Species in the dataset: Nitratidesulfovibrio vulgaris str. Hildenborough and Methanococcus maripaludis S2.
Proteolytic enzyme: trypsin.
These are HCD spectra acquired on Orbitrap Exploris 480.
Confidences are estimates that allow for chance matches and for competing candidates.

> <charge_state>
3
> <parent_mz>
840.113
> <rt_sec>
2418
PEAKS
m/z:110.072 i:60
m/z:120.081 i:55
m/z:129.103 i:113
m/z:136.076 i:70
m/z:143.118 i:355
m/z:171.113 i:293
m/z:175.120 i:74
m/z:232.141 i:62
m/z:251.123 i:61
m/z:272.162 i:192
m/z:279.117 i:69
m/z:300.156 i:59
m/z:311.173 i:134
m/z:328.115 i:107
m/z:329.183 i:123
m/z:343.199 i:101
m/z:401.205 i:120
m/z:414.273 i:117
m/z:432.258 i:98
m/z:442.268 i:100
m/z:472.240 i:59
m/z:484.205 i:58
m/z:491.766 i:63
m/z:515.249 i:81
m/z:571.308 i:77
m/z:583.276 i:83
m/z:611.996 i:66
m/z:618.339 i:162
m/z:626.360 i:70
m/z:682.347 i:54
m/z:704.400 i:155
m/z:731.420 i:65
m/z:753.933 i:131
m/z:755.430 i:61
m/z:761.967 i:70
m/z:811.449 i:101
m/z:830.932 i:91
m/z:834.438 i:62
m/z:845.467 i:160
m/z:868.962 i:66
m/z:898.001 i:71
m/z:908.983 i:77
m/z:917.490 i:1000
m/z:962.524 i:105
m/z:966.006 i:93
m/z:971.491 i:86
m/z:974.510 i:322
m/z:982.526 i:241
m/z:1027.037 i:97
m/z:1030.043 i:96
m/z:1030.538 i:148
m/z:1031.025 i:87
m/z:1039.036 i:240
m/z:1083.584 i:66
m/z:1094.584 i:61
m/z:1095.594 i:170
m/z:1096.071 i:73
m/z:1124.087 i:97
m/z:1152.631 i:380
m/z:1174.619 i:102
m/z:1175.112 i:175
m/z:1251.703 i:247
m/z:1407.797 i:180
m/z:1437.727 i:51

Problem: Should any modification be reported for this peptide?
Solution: No, there is none to report.

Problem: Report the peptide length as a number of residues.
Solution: A total of 24 residues.

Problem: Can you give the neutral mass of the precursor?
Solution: 2517.317 Da, from (m/z − 1.00728) × 3.

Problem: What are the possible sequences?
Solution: AVTGLENPDDVGVVGLHNIWSLGR
Probability: 99%
Other possibilities: none

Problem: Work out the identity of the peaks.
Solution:
175.120,y1
232.141,y2
432.258,y4
618.339,y5
731.420,y6
845.467,y7
982.526,y8
491.766,y8 2+
1152.631,y10
1251.703,y11
626.360,y11 2+
1407.797,y13
704.400,y13 2+
753.933,y14 2+
811.449,y15 2+
868.962,y16 2+
917.490,y17 2+
974.510,y18 2+
1039.036,y19 2+
1124.087,y21 2+
1174.619,y22 2+
171.113,b2
272.162,b3
329.183,b4
442.268,b5
571.308,b6
908.983,y17-NH3 2+
311.173,b4-H2O
143.118,a2
414.273,a5
834.438,precursor-NH3 3+
300.156,internal GLE
328.115,internal PDD
401.205,internal TGLE
484.205,internal PDDVG
583.276,internal PDDVGV
110.072,immonium H
1175.112,y22 2+ isotope

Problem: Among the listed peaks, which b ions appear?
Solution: b2, b3, b4, b5 and b6.